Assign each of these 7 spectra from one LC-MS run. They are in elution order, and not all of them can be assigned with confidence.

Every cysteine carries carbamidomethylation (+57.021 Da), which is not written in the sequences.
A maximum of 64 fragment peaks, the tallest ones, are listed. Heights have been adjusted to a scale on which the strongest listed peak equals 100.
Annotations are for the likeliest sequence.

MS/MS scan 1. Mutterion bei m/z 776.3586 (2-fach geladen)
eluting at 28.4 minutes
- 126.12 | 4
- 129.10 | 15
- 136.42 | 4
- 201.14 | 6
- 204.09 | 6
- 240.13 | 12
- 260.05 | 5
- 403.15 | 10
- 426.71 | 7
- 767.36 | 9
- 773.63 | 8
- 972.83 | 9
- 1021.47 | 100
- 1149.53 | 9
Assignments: 403.15 = b4, 767.36 = p-H2O^2+, 1021.47 = y8
Putative peptide: GSEEKPTQENNYR
Probability correct: 60%

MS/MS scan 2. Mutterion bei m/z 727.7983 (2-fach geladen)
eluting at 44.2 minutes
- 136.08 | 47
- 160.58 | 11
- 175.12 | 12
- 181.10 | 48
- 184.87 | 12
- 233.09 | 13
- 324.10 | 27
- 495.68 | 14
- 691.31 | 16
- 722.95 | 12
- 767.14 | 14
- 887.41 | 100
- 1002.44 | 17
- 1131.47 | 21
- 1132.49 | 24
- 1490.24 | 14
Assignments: 136.08 = immonium Y, 175.12 = y1, 324.10 = b2, 887.41 = y7, 1002.44 = y8, 1131.47 = y9
Putative peptide: YCEDPVNCNQR
Probability correct: 90%
Modified residues: only the fixed ones
Formula: C57H87N19O22S2
Calculated mass: 1453.5714 Da
Protein's organism: Mus musculus

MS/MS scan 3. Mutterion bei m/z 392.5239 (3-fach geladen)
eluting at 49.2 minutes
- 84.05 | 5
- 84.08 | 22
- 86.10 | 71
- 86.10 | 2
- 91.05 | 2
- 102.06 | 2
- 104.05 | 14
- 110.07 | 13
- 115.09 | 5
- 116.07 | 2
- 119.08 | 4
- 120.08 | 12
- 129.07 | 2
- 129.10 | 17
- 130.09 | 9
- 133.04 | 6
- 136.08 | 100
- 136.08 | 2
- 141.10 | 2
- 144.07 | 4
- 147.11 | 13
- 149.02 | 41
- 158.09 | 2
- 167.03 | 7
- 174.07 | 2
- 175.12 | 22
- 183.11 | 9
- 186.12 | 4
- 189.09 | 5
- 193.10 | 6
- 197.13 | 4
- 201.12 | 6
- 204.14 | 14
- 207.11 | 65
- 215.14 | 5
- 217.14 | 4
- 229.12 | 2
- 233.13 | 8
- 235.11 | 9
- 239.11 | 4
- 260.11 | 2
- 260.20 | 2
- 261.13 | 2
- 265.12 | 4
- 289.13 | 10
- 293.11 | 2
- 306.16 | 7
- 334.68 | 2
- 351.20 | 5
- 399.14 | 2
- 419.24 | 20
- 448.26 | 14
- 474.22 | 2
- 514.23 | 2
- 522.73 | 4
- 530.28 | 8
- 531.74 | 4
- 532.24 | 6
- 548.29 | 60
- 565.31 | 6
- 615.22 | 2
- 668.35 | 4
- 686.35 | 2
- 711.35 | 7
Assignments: 84.08 = immonium K-NH3, 86.10 = immonium L/I, 110.07 = immonium H, 120.08 = immonium F, 129.10 = y1-H2O, 130.09 = y1-NH3, 133.04 = immonium C(cam), 147.11 = y1, 186.12 = y2-H2O, 201.12 = a2, 204.14 = y2, 229.12 = b2, 334.68 = y6-H2O^2+, 351.20 = y3, 399.14 = int(TCH), 448.26 = y4, 474.22 = y8^2+, 522.73 = y9-H2O^2+, 531.74 = y9^2+, 668.35 = y6-H2O
Putative peptide: LDTCHTPFGK
Probability correct: 99%
Modified residues: only the fixed ones
Formula: C51H78N14O16S
Calculated mass: 1174.5441 Da
Protein's organism: Mus musculus

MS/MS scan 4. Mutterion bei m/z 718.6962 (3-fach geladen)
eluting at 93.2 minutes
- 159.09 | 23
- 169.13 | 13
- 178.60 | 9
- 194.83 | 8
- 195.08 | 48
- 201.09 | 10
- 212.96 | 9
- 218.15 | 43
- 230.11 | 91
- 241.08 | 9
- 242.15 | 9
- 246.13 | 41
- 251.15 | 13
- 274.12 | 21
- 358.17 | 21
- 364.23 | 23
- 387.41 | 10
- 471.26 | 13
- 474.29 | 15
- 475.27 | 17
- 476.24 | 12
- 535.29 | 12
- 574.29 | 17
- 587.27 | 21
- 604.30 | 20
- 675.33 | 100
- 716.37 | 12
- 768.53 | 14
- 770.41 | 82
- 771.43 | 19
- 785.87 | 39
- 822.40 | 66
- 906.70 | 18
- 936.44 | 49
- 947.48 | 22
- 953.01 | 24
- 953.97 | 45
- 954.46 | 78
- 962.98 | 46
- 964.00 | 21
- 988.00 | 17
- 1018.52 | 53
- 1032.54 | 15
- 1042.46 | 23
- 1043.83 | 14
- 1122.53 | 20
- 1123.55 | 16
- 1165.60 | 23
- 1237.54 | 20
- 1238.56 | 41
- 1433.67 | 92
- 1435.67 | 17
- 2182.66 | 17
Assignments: 159.09 = immonium W, 201.09 = int(EA), 218.15 = y2, 230.11 = b2, 242.15 = int(QL), 251.15 = int(LH), 358.17 = b3, 364.23 = int(LLH), 471.26 = b4, 476.24 = y4, 587.27 = y5-NH3, 604.30 = y5, 675.33 = y6, 785.87 = y13^2+, 822.40 = y7, 936.44 = y8, 953.97 = y16-H2O^2+, 954.46 = y16-NH3^2+, 962.98 = y16^2+, 1032.54 = b9, 1122.53 = y9, 1237.54 = y10, 1433.67 = y12
Putative peptide: TQQLLHPVDWNFAQEEAK
Probability correct: 99%
Modified residues: none
Formula: C97H144N26O30
Calculated mass: 2153.0542 Da
Protein's organism: Mus musculus

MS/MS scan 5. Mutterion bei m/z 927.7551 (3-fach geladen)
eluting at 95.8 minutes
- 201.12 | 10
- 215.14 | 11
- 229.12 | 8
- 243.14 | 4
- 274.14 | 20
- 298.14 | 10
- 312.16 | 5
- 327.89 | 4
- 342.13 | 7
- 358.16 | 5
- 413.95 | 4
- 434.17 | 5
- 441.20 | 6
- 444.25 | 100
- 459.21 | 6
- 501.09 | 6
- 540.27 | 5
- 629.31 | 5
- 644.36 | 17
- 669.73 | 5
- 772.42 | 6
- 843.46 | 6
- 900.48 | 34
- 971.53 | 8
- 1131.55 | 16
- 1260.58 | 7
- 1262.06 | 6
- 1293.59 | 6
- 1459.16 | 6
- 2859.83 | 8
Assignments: 201.12 = a2, 215.14 = int(LE-CO), 229.12 = b2, 243.14 = int(LE), 298.14 = int(PAE), 358.16 = b3, 441.20 = b4-H2O, 444.25 = y4, 459.21 = b4, 540.27 = b5-H2O, 629.31 = b6, 644.36 = y6, 772.42 = y7, 843.46 = y8, 900.48 = y9, 971.53 = y10, 1131.55 = y11, 1260.58 = y12
Putative peptide: VEETVATSEMDESLECAGAQSLPAEK
Probability correct: 90%
Modified residues: only the fixed ones
Formula: C113H185N29O48S2
Calculated mass: 2780.2368 Da
Protein's organism: Mus musculus

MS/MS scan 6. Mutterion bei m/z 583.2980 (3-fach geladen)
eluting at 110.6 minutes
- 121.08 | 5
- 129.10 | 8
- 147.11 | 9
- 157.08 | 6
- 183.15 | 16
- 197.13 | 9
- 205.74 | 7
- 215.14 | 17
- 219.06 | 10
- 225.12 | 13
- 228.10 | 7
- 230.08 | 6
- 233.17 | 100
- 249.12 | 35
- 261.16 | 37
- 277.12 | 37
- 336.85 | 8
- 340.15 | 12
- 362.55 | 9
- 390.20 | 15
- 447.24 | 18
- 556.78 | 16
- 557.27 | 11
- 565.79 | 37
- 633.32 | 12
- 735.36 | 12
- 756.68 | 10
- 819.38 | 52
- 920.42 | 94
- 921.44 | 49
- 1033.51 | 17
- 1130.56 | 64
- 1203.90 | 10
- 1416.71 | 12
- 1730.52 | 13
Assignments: 129.10 = y1-H2O, 147.11 = y1, 197.13 = int(LT-H2O), 215.14 = int(LT), 233.17 = a2, 249.12 = int(FE-CO), 261.16 = b2, 277.12 = int(FE), 390.20 = b3, 447.24 = y3, 556.78 = y9-H2O^2+, 557.27 = y9-NH3^2+, 565.79 = y9^2+, 633.32 = y4, 735.36 = y12-H2O^2+, 819.38 = y6, 920.42 = y7, 1033.51 = y8, 1130.56 = y9
Putative peptide: LFELDPLTGEWHYK
Probability correct: 99%
Modified residues: none
Formula: C84H118N18O23
Calculated mass: 1746.8617 Da
Protein's organism: Mus musculus

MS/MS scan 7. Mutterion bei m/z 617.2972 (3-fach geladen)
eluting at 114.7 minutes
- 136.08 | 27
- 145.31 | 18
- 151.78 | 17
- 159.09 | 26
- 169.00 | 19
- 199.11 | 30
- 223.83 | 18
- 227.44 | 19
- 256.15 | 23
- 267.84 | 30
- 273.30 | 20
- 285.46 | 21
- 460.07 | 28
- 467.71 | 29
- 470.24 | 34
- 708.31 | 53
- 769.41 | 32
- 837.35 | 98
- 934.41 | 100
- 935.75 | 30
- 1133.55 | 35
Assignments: 159.09 = immonium W, 256.15 = a2, 470.24 = int(PQIM), 708.31 = y6, 769.41 = b6, 837.35 = y7, 934.41 = y8
Putative peptide: WPQIMIFPEGTCTNR
Probability correct: 90%
Modified residues: only the fixed ones
Formula: C82H124N22O23S2
Calculated mass: 1848.8651 Da
Protein's organism: Mus musculus

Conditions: Taxonomy: Mus musculus. Recorded for this sample: strain: F9; tumor type: teratocarcinoma; extract: membrane-enriched fraction. Protein cleavage by trypsin. Which instrument and fragmentation? Q Exactive and HCD.